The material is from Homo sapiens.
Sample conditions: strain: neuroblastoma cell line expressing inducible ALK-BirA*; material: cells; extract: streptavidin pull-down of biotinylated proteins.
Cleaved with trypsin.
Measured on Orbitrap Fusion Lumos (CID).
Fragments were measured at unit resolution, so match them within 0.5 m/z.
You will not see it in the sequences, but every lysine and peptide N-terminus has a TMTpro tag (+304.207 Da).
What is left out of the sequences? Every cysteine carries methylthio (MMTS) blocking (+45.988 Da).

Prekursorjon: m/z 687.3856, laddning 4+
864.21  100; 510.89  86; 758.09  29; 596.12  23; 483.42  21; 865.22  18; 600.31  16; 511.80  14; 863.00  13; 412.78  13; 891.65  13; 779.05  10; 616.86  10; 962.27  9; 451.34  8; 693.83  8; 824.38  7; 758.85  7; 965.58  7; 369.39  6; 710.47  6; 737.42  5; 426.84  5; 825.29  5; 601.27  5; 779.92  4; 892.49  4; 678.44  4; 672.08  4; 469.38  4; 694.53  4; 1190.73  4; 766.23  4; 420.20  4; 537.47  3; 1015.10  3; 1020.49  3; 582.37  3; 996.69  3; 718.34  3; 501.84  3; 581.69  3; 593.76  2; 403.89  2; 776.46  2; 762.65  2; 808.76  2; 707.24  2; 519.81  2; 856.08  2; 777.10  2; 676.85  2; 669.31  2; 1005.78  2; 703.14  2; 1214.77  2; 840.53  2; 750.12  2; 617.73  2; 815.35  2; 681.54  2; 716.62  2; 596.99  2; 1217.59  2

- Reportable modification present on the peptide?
  No, none to report.

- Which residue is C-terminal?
  It is lysine (K).

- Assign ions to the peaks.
  864.21 b_10++, 510.89 y_6++, 758.09 b_8++, 596.12 b_5++, 483.42 b_3++, 600.31 y_2, 412.78 y_4++, 891.65 y_13++, 779.05 y_11++, 616.86 y_8++, 962.27 b_12++, 451.34 y_1, 824.38 y_4, 965.58 b_3, 737.42 y_3, 825.29 y_4 isotope, 601.27 y_2 isotope, 1190.73 b_5, 420.20 b_1, 1020.49 y_6

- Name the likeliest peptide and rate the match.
  DKLPQPVQPDPVSHCK - near certain

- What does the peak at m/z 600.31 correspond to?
  Peak at m/z 600.31, assigned y_2: the last 2 residues (CK), charge 1+.

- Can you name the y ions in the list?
  y1, y2, y3, y4, y6, y8, y11 and y13.